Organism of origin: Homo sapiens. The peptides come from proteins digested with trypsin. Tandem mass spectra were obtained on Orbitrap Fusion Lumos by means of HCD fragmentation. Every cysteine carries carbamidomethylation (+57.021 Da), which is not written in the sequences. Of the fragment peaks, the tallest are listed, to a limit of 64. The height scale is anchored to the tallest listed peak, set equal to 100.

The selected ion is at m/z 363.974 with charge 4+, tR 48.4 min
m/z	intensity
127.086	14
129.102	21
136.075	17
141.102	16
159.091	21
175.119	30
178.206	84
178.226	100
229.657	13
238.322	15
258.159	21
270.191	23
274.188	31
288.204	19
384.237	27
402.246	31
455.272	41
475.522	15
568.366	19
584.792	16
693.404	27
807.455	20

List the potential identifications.
RINALK[GG]QLQVR (very high, 99%)

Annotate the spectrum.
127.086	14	b2-NH3^2
129.102	21	?
136.075	17	?
141.102	16	?
159.091	21	?
175.119	30	y1
178.206	84	?
178.226	100	?
229.657	13	?
238.322	15	?
258.159	21	?
270.191	23	b2
274.188	31	y2
288.204	19	?
384.237	27	b3
402.246	31	y3
455.272	41	b4
475.522	15	?
568.366	19	b5
584.792	16	?
693.404	27	?
807.455	20	?

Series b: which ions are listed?
b2, b3, b4 and b5.

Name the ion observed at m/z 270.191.
m/z 270.191 is due to b2, that is, the first 2 residues (RI), charge 1+.

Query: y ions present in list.
y1, y2 and y3.